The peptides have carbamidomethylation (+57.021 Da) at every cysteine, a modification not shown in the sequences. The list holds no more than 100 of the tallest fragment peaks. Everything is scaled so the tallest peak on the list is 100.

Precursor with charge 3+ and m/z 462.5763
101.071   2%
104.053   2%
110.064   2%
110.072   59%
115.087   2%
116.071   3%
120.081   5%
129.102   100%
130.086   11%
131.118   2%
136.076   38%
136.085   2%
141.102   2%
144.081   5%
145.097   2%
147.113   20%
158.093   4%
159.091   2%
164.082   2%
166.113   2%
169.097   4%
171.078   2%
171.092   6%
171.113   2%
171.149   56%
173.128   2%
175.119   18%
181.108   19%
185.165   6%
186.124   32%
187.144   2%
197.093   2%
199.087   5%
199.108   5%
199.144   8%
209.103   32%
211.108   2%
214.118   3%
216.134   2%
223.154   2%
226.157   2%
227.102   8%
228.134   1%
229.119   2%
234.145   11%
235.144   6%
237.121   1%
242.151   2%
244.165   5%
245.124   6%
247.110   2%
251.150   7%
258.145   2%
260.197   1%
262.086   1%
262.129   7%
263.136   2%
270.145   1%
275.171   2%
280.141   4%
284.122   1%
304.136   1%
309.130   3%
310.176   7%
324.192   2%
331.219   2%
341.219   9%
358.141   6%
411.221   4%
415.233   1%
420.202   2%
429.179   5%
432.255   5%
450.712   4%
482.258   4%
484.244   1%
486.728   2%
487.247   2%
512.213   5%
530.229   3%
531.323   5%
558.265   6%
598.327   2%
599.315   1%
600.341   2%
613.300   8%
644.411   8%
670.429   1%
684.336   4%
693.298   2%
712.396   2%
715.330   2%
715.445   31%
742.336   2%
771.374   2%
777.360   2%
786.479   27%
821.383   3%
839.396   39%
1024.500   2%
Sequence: VVYGKPEMATYK - secure, 99%
Modifications: none; Molecular formula: C64H100N14O18S; Bond coverage: 10 of 11; From protein: HAD-superfamily hydrolase (cut-1, V5IM63); Species: Neurospora crassa; Order not fixed by the main ion series: none
Assigned peaks: 129.102 = y1-H2O; 171.149 = a2; 839.396 = y7; 136.076 = Imm-Y; 147.113 = y1; 130.086 = y1-NH3; 613.300 = y5; 199.144 = b2; 310.176 = y2; 358.141 = int PEM; 429.179 = int PEMA; 411.221 = y3; 482.258 = y4; 821.383 = y7-H2O; 530.229 = int PEMAT; 742.336 = y6; 420.202 = y7(2+); 1024.500 = y9; 104.053 = Imm-M; 484.244 = y8(2+)

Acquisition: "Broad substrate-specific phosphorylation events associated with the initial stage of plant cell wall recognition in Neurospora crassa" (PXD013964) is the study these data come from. The sample comes from Neurospora crassa. Sample conditions: strain: FGSC 2489; genotype: wild type; medium: Vogel's salts, pre-grown on 2% sucrose; treatment: glucomannodextrins; dose: 2 mM; time: 2 minute. The digest was prepared with trypsin. Instrument used: Q Exactive.